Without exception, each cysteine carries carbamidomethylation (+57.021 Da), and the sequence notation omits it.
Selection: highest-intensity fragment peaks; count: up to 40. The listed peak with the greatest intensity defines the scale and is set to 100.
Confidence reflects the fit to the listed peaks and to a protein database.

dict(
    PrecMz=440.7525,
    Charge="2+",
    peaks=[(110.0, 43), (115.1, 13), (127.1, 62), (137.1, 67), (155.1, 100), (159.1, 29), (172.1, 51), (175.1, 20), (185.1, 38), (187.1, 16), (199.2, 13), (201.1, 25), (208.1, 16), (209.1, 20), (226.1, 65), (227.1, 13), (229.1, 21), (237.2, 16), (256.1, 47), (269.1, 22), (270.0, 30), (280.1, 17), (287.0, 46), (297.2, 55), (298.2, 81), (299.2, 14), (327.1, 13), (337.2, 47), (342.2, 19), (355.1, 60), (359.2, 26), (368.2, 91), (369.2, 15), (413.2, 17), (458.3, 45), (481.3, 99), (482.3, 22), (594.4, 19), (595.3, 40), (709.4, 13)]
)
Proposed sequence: GNDIIAAAK[+8.0142]
Reliability: near certain
Chemical formula: C31[13C]6H65N9[15N]2O13; Backbone bonds with an ion: 7 of 8; From protein: Vinculin (VCL, P18206); Species: Homo sapiens; Stretches of unproven order: G1-N2
Fragment assignments:
137.1 y1-H2O
155.1 y1
172.1 b2
208.1 y2-H2O
209.1 y2-NH3
226.1 y2
269.1 b3-H2O
270.0 b3-NH3
280.1 y3-NH3
287.0 b3
297.2 y3
355.1 y7 2+
368.2 y4
369.2 y4 isotope
481.3 y5
482.3 y5 isotope
594.4 y6
709.4 y7

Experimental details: The sample was obtained from Homo sapiens. Acquisition instrument: Orbitrap Fusion. Low-resolution MS/MS; allow 0.5 m/z on fragment masses.